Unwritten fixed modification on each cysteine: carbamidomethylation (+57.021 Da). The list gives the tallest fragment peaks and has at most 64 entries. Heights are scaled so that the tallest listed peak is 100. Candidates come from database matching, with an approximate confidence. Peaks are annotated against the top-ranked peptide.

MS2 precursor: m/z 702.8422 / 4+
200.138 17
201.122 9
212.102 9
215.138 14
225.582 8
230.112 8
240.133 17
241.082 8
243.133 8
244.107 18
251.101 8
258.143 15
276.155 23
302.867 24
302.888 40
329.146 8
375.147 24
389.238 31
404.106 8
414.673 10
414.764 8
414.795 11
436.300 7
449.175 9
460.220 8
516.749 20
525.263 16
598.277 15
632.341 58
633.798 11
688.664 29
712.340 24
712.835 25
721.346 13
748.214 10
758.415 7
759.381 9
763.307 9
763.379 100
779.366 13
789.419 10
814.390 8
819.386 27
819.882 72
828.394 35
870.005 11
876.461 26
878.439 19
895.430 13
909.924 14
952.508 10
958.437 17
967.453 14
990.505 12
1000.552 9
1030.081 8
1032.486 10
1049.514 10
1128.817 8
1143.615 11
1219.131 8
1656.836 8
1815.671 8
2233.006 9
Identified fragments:
  276.155 y2
  389.238 y3
  632.341 y5
  763.379 y6
  876.461 y7
  990.505 y8
  329.146 b3
  1049.514 b9
  525.263 b9++
  721.346 b13++
  828.394 b15++
  909.924 b16++
  258.143 y2-H2O
  241.082 b2-NH3
  449.175 b4-NH3
  895.430 b8-NH3
  1032.486 b9-NH3
  516.749 b9-NH3++
  598.277 b10-NH3++
  633.798 b11-NH3++
  712.340 b13-H2O++
  712.835 b13-NH3++
  819.386 b15-H2O++
  819.882 b15-NH3++
  958.437 b17-NH3++
  230.112 a2
  201.122 internal-SL
  215.138 internal-LE-CO
  243.133 internal-LE
  244.107 internal-GW
  375.147 internal-MGW
Rank 1: QEAHFSLVHYAGTVDYNIMGWLEK, 0.90
Molecular formula: C129H186N32O37S
Monoisotopic mass: 2807.3377 Da
Intensity explained: 64%
Bonds covered: 10 of 23
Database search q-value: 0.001
Protein match: Myosin-6 (Myh6, Q02566)
Species: Mus musculus
Stretches of unproven order: Q1-A3, H4-H9, Y10-T13, V14-D15, G20-W21, E23-K24

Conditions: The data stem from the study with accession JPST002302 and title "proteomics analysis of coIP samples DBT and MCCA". Organism of origin: Mus musculus. Heart lysates in RIPA buffer immunoprecipitated with anti-DBT, anti-MCCA or IgG on protein G beads; tryptic peptides analysed label-free by nanoLC C18 on Q Exactive HF, positive ESI, data-dependent acquisition. Enzyme used for proteolysis: trypsin. Precursors were fragmented using HCD.